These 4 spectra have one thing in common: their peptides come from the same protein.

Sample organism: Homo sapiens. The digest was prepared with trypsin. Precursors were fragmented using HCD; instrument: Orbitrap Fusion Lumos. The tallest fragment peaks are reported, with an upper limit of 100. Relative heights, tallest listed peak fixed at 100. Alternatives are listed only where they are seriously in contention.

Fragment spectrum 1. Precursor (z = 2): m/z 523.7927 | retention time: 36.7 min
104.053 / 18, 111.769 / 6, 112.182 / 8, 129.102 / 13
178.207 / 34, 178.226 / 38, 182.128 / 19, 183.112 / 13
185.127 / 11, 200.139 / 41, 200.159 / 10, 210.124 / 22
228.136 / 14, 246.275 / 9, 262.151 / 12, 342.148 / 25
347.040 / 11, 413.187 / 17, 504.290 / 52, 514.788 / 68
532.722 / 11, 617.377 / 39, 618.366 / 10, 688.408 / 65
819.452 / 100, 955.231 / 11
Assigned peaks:
m/z 262.15: y2
m/z 504.29: y3
m/z 617.38: y4
m/z 688.41: y5
m/z 819.45: y6
m/z 228.14: b2
m/z 210.12: b2-18
m/z 342.15: b3-17
m/z 413.19: b4-17
m/z 200.14: a2
m/z 514.79: parent-18^2
m/z 185.13: int AI
m/z 104.05: Imm-M
Best candidate: QVMAIK[GG]SR
Reliability: high, 99%
Runners-up: none

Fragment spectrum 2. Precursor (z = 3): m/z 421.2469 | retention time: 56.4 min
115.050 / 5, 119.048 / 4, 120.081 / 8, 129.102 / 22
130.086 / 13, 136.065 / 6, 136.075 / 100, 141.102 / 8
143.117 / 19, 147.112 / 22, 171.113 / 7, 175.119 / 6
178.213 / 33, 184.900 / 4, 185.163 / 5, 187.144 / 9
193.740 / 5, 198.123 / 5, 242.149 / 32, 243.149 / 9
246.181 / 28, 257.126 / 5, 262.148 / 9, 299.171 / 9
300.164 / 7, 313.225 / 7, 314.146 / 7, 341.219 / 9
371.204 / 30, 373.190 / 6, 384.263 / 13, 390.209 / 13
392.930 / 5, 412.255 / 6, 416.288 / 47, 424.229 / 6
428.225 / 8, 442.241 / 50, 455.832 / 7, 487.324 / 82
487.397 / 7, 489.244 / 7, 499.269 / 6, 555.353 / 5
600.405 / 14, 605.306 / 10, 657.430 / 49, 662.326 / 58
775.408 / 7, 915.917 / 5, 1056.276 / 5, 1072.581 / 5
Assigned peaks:
m/z 147.11: y1
m/z 246.18: y2
m/z 416.29: y4
m/z 487.32: y5
m/z 600.41: y6
m/z 657.43: y7
m/z 300.16: b2
m/z 371.20: b3
m/z 442.24: b4
m/z 605.31: b5
m/z 662.33: b6
m/z 775.41: b7
m/z 129.10: y1-18
m/z 130.09: y1-17
m/z 424.23: b4-18
m/z 143.12: int GL-28
m/z 171.11: int GL
m/z 242.15: int GLA
m/z 299.17: int GLAG
m/z 341.22: int AGLV
m/z 136.08: Imm-Y
Best candidate: K[GG]GAAYGLAGLVK
Reliability: high, 99%
Runners-up: none

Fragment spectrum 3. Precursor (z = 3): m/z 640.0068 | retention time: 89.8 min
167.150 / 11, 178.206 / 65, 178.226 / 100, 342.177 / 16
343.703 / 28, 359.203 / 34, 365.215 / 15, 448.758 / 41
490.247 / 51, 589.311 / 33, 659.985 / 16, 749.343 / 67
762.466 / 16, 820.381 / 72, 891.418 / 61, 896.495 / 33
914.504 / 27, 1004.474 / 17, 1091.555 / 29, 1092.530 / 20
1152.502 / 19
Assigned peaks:
m/z 359.20: y3
m/z 490.25: y4
m/z 589.31: y5
m/z 749.34: y6
m/z 820.38: y7
m/z 891.42: y8
m/z 914.50: b7
m/z 342.18: y3-17
m/z 896.50: b7-18
m/z 448.76: b7-18^2
Best candidate: IK[GG]NPFLSLAAC[Carbamidomethyl]VMPSR
Reliability: high, 99%
Runners-up: none

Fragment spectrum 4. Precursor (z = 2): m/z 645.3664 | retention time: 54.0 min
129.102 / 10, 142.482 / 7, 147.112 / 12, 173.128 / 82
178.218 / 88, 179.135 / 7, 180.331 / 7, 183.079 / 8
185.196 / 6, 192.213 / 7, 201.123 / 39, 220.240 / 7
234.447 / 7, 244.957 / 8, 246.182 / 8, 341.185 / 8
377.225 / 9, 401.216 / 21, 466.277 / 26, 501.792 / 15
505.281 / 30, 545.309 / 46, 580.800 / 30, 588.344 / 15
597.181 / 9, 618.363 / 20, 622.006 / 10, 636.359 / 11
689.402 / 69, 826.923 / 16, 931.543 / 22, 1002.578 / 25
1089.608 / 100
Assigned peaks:
m/z 147.11: y1
m/z 246.18: y2
m/z 377.23: y3
m/z 505.28: y5
m/z 618.36: y6
m/z 689.40: y7
m/z 931.54: y8
m/z 466.28: y8^2
m/z 1002.58: y9
m/z 501.79: y9^2
m/z 1089.61: y10
m/z 545.31: y10^2
m/z 201.12: b2
m/z 129.10: y1-18
m/z 341.19: b4-18
m/z 173.13: a2
m/z 636.36: parent-18^2
m/z 401.22: int SAK[GG]
Best candidate: TVSAK[GG]ALGAMVK
Reliability: high, 99%
Runners-up: none

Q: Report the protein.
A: Stalled ribosome sensor GCN1 (GCN1, Q92616).